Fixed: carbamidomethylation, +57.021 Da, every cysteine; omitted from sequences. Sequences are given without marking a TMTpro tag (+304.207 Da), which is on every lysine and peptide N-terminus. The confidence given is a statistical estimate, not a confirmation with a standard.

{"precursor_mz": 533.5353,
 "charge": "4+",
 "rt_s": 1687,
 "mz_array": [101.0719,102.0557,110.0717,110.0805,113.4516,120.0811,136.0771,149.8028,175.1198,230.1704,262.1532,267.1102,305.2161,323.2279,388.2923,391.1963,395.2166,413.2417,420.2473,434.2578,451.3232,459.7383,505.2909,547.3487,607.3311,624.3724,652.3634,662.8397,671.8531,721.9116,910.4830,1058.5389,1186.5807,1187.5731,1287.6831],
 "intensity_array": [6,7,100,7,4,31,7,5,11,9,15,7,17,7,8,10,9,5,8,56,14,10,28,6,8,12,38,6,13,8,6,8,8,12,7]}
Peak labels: {"y_1": 175.1198, "y_2": 262.1532, "y_3": 391.1963, "y_7²⁺": 607.3311, "y_8²⁺": 671.8531, "b_1": 434.2578, "b_3": 652.3634, "b_4²⁺": 395.2166, "b_5²⁺": 459.7383, "a_3": 624.3724, "internal-HE": 267.1102, "immonium Q": 101.0719, "immonium E": 102.0557, "immonium H": 110.0717, "immonium F": 120.0811, "whole tag": 305.2161}
Possible identities:
1. EAFHEFQKDESR | 99%
Molecular formula: C82[13C]14H145N21[15N]4O29
Precursor mass error: +6.1 ppm
Explained intensity: 68%
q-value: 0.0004
Protein match: Phosphorylase b kinase regulatory subunit beta (Phkb, Q7TSH2)
Protein's organism: Mus musculus
Stretches of unproven order: A2-F3, F6-D9

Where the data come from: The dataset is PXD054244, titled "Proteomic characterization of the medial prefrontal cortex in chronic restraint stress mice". Sample: Mus musculus. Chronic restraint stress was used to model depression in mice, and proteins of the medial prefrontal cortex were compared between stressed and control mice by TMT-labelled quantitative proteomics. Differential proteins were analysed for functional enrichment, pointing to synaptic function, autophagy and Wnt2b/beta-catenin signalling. Medial prefrontal cortex lysed in SDS buffer with protease inhibitors, reduced with DTT, alkylated with iodoacetamide, acetone precipitated, digested, TMT labelled; LC-MS/MS on Orbitrap Fusion Lumos. Experimental condition: material: medial prefrontal cortex. The proteins were cleaved with trypsin. Run on Orbitrap Fusion Lumos.